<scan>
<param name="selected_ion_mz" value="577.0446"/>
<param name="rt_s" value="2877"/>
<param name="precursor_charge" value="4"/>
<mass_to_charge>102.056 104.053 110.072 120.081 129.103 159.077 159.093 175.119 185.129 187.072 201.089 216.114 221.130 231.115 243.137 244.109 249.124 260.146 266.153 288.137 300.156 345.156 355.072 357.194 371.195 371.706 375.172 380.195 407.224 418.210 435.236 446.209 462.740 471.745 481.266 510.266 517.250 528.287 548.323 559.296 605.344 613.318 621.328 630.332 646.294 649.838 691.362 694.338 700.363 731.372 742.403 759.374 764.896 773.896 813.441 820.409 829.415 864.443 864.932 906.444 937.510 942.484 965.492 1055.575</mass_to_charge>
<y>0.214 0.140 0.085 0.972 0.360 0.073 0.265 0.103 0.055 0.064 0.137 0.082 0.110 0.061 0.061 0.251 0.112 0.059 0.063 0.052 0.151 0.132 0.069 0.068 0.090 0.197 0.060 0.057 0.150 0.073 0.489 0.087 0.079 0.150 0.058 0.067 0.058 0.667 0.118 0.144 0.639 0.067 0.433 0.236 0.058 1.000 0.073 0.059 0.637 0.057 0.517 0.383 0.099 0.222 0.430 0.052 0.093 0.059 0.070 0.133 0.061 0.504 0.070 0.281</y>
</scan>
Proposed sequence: MKDALAEFTGWLEAHGLPYR, very high
Mods: none
Chemical formula: C106H157N27O29S
Calculated mass: 2304.1361 Da
Backbone bonds with an ion: 17 of 19
Taxon: Nitratidesulfovibrio vulgaris
Residues whose order the peaks leave open: M1-K2, P18-Y19
Annotation:
* 175.119 = y1
* 435.236 = y3
* 548.323 = y4
* 605.344 = y5
* 742.403 = y6
* 371.706 = y6^2
* 813.441 = y7
* 407.224 = y7^2
* 942.484 = y8
* 471.745 = y8^2
* 1055.575 = y9
* 528.287 = y9^2
* 621.328 = y10^2
* 649.838 = y11^2
* 700.363 = y12^2
* 773.896 = y13^2
* 260.146 = b2
* 375.172 = b3
* 446.209 = b4
* 559.296 = b5
* 630.332 = b6
* 759.374 = b7
* 380.195 = b7^2
* 906.444 = b8
* 418.210 = y3-NH3
* 266.153 = y4-NH3^2
* 462.740 = y8-H2O^2
* 691.362 = y12-H2O^2
* 764.896 = y13-H2O^2
* 829.415 = y14-H2O^2
* 864.932 = y15-H2O^2
* 159.077 = internal TG
* 185.129 = internal AL
* 187.072 = internal DA
* 201.089 = internal AE
* 216.114 = internal GW-CO
* 221.130 = internal FT-CO
* 231.115 = internal FT-H2O
* 243.137 = internal LE
* 244.109 = internal GW
* 249.124 = internal FT
* 300.156 = internal DAL
* 345.156 = internal TGW
* 357.194 = internal GWL
* 371.195 = internal DALA
* 102.056 = immonium E
* 104.053 = immonium M
* 110.072 = immonium H
* 120.081 = immonium F
* 159.093 = immonium W

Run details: The study's record names Nitratidesulfovibrio vulgaris str. Hildenborough and Methanococcus maripaludis S2. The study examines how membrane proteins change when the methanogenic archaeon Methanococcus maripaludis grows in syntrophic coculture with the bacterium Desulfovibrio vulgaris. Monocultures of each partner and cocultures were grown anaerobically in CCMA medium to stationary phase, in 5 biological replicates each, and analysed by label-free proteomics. The sample: material: whole cells; medium: CCMA medium, anaerobic, 37 °C; time: stationary phase. The digestion used trypsin. MS instrument: Orbitrap Exploris 480 | fragmentation: HCD.